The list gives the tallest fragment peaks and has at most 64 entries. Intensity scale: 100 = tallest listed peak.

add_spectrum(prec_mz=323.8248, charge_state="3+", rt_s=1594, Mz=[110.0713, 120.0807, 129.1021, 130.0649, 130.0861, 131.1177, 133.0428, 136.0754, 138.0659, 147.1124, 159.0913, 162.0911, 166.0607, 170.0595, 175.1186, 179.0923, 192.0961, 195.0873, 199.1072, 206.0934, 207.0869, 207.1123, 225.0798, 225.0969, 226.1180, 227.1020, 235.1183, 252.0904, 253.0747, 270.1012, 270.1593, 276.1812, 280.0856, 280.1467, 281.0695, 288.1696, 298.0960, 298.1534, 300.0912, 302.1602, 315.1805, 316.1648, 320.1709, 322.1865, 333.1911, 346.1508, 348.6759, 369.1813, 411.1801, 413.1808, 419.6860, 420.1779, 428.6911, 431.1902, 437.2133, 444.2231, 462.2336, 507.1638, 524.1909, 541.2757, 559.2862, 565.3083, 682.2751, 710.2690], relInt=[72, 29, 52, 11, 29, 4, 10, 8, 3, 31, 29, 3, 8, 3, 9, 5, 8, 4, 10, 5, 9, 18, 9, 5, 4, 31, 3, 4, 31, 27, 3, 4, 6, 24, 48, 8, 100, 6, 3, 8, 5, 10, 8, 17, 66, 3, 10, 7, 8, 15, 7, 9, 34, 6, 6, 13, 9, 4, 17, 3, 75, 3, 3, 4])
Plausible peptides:
  LC(cam)HPEWK (99%)
Mods: carbamidomethylation on C2
Precursor mass error: -1.3 ppm
Labelled peaks:
147.1124  y1
333.1911  y2
462.2336  y3
559.2862  y4
280.1467  y4++
348.6759  y5++
428.6911  y6++
411.1801  b3
206.0934  b3++
129.1021  y1-H2O
130.0861  y1-NH3
315.1805  y2-H2O
316.1648  y2-NH3
444.2231  y3-H2O
541.2757  y4-H2O
419.6860  y6-H2O++
420.1779  y6-NH3++
199.1072  int. PE-CO
227.1020  int. PE
235.1183  int. HP
270.1012  int. C(cam)H-CO
298.0960  int. C(cam)H
413.1808  int. PEW
524.1909  int. C(cam)HPE
110.0713  imm(H)
133.0428  imm(C(cam))
159.0913  imm(W)

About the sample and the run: Taxon: Homo sapiens. Recorded for this sample: method: strong cation exchange fractionation; extract: strong cation exchange peptide fraction; fraction: SCX fraction X. Cleaved with trypsin. MS2 fragmentation method: HCD.